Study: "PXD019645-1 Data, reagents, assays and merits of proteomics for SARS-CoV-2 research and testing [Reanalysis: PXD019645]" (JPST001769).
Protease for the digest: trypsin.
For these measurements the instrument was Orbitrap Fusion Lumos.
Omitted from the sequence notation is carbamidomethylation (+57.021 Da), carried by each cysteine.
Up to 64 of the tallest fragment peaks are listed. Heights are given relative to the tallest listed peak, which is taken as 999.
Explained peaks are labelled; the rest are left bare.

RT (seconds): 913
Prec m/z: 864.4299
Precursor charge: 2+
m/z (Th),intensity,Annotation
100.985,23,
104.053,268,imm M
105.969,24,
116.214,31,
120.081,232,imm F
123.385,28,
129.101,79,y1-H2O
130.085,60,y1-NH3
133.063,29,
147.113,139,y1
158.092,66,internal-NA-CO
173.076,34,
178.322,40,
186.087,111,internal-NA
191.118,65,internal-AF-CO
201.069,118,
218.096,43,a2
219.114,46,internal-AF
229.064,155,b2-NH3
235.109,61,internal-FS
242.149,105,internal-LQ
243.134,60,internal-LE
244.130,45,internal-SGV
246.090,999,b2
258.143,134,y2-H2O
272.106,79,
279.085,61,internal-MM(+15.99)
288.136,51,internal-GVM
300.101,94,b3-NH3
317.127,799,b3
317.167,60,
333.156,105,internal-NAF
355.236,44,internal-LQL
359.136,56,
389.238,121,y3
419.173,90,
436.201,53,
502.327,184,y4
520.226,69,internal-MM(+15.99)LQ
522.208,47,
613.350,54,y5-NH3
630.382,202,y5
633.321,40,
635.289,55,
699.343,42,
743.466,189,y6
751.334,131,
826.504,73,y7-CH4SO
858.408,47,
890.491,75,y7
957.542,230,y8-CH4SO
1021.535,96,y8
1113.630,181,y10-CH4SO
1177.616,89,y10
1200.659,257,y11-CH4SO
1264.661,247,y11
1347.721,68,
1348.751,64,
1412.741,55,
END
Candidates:
* MNAFSGVMM(+15.99)LQLLEK: 0.75
* MNAFSGVM(+15.99)MLQLLEK: 0.20
Neutral mass: 1726.845 Da